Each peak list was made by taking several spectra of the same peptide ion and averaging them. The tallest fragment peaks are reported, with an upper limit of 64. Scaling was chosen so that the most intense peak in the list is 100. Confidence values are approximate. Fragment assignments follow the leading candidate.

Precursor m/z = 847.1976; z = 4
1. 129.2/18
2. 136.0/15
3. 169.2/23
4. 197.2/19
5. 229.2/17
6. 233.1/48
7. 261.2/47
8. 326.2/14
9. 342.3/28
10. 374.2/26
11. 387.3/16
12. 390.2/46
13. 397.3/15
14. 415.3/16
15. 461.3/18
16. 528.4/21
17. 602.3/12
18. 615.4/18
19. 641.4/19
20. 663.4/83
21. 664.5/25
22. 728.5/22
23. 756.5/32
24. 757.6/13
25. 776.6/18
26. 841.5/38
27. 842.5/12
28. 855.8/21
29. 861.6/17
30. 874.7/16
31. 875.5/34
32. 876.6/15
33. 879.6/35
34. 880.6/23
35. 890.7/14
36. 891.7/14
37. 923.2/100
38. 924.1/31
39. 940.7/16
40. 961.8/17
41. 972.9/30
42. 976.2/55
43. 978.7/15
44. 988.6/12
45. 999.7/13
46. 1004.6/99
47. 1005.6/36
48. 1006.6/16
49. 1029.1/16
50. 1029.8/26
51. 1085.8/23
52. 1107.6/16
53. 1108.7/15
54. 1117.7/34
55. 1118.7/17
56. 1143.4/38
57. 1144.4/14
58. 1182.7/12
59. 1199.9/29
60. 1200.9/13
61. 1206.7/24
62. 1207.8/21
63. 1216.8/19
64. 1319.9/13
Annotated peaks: 663.4 = y7 | 776.6 = y8 +I | 1004.6 = y10 +PM | 1117.7 = y11 +L | 1216.8 = y12 +V | 874.7 = y16^2 | 923.2 = y17^2 +P | 972.9 = y18^2 +V | 1029.1 = y19^2 +I | 1143.4 = y21^2 +DI | 1199.9 = y22^2 +L | 976.2 = y27^3 | 999.7 = y28^3 +A | 261.2 = b2 +M(+15.99)L | 390.2 = b3 +E | 461.3 = b4 +A | 615.4 = b6 +PG | 875.5 = b8 +PY | 988.6 = b9 +L | 129.2 = y1-18 | 879.6 = b16-18^2 | 1182.7 = b21-18^2 | 233.1 = a2 | 1085.8 = y20^2 or b19^2 | 136.0 = imm Y | 664.5 = y7+i | 876.6 = b8+i | 1005.6 = y10+i | 1118.7 = y11+i
Leading candidate: M(+15.99)LEAPGPYLLDIIVPHQEHVLPMIPSGGAFK (0.99)
Elemental formula: C157H245N37O42S2
Matched intensity: 59%
Bond coverage: 16 of 30
Residues the ladder does not order: M1-L2, P5-G6, P7-Y8, D11-I12, H16-H19, P22-M23, P25-K31

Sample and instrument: Material from Zea mays was analysed. Method used for fragmentation: HCD. Fragments were measured at unit resolution, so match them within 0.5 m/z.